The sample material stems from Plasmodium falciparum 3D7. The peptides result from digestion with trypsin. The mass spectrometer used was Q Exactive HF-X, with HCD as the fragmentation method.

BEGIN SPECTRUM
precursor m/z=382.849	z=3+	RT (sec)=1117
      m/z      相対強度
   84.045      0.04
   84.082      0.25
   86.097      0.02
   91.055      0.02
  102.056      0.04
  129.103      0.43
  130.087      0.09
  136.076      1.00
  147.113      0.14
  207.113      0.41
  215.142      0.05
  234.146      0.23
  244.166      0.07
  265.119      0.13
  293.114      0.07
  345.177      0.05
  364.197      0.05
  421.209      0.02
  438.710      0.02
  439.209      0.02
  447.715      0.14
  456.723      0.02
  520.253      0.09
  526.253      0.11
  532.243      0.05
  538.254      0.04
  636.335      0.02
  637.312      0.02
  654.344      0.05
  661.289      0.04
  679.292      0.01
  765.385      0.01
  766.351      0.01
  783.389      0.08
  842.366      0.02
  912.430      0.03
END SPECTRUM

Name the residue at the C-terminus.
Lysine, symbol K.

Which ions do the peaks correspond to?
147.113 = y1 +K | 234.146 = y2 +S | 526.253 = y4 +YE | 654.344 = y5 +K | 783.389 = y6 +E | 912.430 = y7 +E | 456.723 = y7(2+) | 538.254 = y8(2+) +Y | 129.103 = y1-18 | 130.087 = y1-17 | 345.177 = y3-18 | 636.335 = y5-18 | 637.312 = y5-17 | 765.385 = y6-18 | 447.715 = y7-18(2+) | 766.351 = b6-18 | 207.113 = a2 | 265.119 = internal YE-28 | 293.114 = internal YE | 421.209 = internal EKY | 84.045 = imm(E-18) | 84.082 = imm(K-17) | 102.056 = imm(E) | 136.076 = imm(Y)

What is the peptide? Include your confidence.
AYEEKYESK - firm

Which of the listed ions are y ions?
y1, y2, y4, y5, y6, y7 and y8.